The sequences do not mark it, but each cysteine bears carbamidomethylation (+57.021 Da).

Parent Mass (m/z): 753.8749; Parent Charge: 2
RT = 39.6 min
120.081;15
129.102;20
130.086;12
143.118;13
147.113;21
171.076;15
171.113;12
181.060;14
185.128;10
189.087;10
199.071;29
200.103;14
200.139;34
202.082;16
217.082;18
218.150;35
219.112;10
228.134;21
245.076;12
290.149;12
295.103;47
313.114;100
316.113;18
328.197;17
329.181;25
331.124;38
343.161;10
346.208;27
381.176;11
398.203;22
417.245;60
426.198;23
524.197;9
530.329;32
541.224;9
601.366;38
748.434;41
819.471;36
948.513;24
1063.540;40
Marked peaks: 147.113 [y1 +K]; 218.150 [y2 +A]; 346.208 [y3 +Q]; 417.245 [y4 +A]; 530.329 [y5 +L]; 601.366 [y6 +A]; 748.434 [y7 +F]; 819.471 [y8 +A]; 948.513 [y9 +E]; 1063.540 [y10 +D]; 217.082 [b2 +ES]; 331.124 [b3 +N]; 129.102 [y1-18]; 130.086 [y1-17]; 200.139 [y2-18]; 328.197 [y3-18]; 329.181 [y3-17]; 199.071 [b2-18]; 313.114 [b3-18]; 426.198 [b4-18]; 541.224 [b5-18]; 189.087 [a2]; 185.128 [int AL]; 200.103 [int AQ]; 202.082 [int SN]; 219.112 [int AF]; 228.134 [int NL]; 245.076 [int DE]; 290.149 [int AFA]; 316.113 [int DEA]; 343.161 [int NLD]; 120.081 [F immonium]
Best hit: ESNLDEAFALAQAK (prob. 99%)
Chemical formula: C65H103N17O24
Theoretical neutral mass: 1505.7362 Da
Intensity explained: 85%
Protein's organism: Aliivibrio salmonicida
Observed mass: 1505.735 Da

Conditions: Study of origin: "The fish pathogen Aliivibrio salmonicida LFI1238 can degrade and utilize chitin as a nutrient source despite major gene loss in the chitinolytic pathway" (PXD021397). In terms of species, the sample is from Aliivibrio salmonicida LFI1238. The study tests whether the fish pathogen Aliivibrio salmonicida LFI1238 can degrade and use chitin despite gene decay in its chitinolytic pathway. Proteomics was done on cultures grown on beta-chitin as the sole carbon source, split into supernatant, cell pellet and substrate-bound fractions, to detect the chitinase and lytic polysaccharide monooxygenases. The sample: strain: LFI1238; medium: minimal medium with 1% beta-chitin as sole carbon source; time: mid-exponential phase. The protease used was trypsin. For these measurements the instrument was Q Exactive and fragmentation was done by HCD.